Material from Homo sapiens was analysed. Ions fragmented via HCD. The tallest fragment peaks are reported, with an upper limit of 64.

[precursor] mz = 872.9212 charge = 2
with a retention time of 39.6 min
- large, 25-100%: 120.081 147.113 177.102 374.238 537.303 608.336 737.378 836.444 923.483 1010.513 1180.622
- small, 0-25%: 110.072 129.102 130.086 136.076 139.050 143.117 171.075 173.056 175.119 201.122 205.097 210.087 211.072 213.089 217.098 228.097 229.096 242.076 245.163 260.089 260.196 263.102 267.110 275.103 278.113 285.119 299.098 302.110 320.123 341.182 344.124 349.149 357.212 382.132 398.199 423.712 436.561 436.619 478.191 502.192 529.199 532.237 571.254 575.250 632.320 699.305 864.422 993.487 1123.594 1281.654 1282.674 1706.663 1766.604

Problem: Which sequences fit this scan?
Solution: GFDGSTGLSSVEAYNIK (confident, 99%)

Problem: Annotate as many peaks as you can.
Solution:
120.081 → F immonium
129.102 → y1-H2O
130.086 → y1-NH3
136.076 → Y immonium
147.113 → y1
173.056 → internal-DG
177.102 → a2
201.122 → internal-LS
205.097 → b2
242.076 → internal-DGS-H2O
260.089 → internal-DGS
260.196 → y2
263.102 → internal-FD
278.113 → internal-YN
302.110 → b3-H2O
320.123 → b3
349.149 → internal-AYN
357.212 → y3-NH3
374.238 → y3
478.191 → internal-EAYN
537.303 → y4
608.336 → y5
737.378 → y6
836.444 → y7
923.483 → y8
993.487 → y9-NH3
1010.513 → y9
1123.594 → y10
1180.622 → y11
1281.654 → y12

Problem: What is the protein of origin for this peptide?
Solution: Kelch-like protein 2 (KLHL2, O95198), residues 407 to 423.